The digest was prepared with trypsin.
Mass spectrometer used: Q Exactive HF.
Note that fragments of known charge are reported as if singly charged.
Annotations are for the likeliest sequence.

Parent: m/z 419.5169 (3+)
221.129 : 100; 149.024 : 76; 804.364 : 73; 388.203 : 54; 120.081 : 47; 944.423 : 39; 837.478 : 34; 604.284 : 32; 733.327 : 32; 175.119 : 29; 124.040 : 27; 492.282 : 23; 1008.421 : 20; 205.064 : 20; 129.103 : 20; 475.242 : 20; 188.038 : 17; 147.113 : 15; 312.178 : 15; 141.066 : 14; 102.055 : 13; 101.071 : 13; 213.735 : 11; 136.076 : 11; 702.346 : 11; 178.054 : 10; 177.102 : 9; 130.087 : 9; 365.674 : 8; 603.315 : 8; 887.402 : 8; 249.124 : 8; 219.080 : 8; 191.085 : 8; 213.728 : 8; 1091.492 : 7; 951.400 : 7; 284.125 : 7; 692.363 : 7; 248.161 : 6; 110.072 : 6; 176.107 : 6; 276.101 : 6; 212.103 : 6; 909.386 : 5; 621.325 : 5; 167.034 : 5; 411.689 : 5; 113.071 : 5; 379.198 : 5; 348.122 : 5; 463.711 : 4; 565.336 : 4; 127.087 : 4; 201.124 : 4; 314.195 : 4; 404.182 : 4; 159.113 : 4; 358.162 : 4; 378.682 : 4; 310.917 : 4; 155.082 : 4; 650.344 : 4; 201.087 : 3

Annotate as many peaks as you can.
175.119 [y1 +R], 312.178 [y2 +H], 475.242 [y3 +Y], 604.284 [y4 +E], 733.327 [y5 +E], 804.364 [y6 +A], 951.400 [y7 +M[+15.9949]], 1008.421 [y8 +G], 249.124 [b2 +TF], 358.162 [y5-H2O++], 887.402 [y7-CH4SO], 944.423 [y8-CH4SO], 1091.492 [y9-CH4SO], 221.129 [a2], 191.085 [int. M[+15.9949]A-CO], 201.087 [int. AE], 205.064 [int. GM[+15.9949]], 219.080 [int. M[+15.9949]A], 276.101 [int. GM[+15.9949]A], 348.122 [int. M[+15.9949]AE], 102.055 [Imm-E], 110.072 [Imm-H], 120.081 [Imm-F], 136.076 [Imm-Y]

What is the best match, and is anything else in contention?
  TFGM[+15.9949]AEEYHR: 0.99

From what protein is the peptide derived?
Nuclear pore complex protein Nup93 (NUP93, Q8N1F7), residues 121 to 130.

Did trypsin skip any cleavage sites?
Zero missed sites.